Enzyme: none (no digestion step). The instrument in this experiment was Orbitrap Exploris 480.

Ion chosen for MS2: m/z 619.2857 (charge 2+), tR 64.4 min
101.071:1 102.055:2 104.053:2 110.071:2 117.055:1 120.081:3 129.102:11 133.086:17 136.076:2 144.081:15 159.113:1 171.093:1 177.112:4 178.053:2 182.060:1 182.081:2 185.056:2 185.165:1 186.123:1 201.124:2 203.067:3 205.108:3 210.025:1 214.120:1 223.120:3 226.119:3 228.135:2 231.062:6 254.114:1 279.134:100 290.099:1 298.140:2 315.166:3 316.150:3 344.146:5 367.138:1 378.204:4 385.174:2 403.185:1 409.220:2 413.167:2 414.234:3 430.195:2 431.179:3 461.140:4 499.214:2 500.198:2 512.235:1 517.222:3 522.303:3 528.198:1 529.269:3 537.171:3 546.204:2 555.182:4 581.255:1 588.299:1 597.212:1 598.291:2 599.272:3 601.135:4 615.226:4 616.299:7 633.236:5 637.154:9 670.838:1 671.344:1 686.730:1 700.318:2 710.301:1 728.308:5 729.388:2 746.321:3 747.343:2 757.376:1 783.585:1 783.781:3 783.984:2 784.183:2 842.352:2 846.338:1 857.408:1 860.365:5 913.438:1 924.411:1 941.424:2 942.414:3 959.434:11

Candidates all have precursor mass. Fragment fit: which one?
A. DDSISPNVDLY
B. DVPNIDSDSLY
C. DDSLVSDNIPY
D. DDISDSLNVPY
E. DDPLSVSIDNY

D, namely DDISDSLNVPY. The counts of b and y ions that match are 3 for A, 1 for B, 6 for C, 11 for D and 2 for E.

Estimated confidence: confident
Identified fragments:
182.081: y(1)
279.134: y(2)
378.204: y(3)
231.062: b(2)
344.146: b(3)
431.179: b(4)
546.204: b(5)
633.236: b(6)
746.321: b(7)
860.365: b(8)
959.434: b(9)
588.299: y(5)-NH3
413.167: b(4)-H2O
528.198: b(5)-H2O
615.226: b(6)-H2O
728.308: b(7)-H2O
842.352: b(8)-H2O
941.424: b(9)-H2O
942.414: b(9)-NH3
203.067: a(2)
316.150: a(3)
403.185: a(4)
186.123: int. NV-CO
201.124: int. IS
214.120: int. NV
228.135: int. LN
290.099: int. SDS
315.166: int. SLN
414.234: int. SLNV
430.195: int. DSLN
136.076: imm Y